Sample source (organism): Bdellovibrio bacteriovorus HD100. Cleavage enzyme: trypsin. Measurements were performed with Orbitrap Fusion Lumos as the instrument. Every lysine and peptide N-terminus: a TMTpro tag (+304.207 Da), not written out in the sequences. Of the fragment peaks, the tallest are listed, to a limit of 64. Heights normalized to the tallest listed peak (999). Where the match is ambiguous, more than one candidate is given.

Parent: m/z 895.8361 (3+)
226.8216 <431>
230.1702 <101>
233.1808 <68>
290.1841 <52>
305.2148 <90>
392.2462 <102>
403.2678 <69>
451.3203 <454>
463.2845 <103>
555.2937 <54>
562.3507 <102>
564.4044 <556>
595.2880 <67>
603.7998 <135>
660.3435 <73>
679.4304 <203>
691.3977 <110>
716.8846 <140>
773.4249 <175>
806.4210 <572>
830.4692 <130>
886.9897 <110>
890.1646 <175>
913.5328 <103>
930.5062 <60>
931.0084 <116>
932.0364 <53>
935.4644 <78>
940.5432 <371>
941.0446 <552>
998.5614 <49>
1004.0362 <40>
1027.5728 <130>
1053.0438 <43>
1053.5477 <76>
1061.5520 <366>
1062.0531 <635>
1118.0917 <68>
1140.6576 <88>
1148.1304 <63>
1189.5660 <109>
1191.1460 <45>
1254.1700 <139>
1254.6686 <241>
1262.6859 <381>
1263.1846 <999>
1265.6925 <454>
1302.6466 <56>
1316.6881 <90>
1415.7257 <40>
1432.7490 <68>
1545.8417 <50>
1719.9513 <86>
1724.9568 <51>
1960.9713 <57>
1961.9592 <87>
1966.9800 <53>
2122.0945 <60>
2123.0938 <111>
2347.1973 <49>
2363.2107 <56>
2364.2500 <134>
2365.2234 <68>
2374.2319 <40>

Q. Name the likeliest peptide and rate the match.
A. SAVEDERDIILLNSFDIK [0.99]

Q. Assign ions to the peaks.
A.
cleaved tag 305.2148
b1 392.2462
y1 451.3203
b2 463.2845
b3 562.3507
y2 564.4044
b8-NH3++ 595.2880
b8++ 603.7998
b9++ 660.3435
y3 679.4304
b4 691.3977
b10++ 716.8846
b11++ 773.4249
b5 806.4210
b13++ 886.9897
p-NH3+++ 890.1646
y5 913.5328
b14++ 930.5062
b14++ iso1 931.0084
y13-NH3++ 932.0364
b6 935.4644
y13++ 940.5432
y13++ iso1 941.0446
b15++ 1004.0362
y6 1027.5728
b16-NH3++ 1053.0438
b16-NH3++ iso1 1053.5477
b16++ 1061.5520
b16++ iso1 1062.0531
b17++ 1118.0917
y7 1140.6576
b8-NH3 1189.5660
b9-NH3 1302.6466
b10-NH3 1415.7257
b10 1432.7490
b11 1545.8417
b16 2122.0945
b16 iso1 2123.0938

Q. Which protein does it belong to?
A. Uncharacterized protein (Bd1687, Q6MME7), residues 48 to 65.

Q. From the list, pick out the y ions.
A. y1, y2, y3, y5, y6, y7 and y13.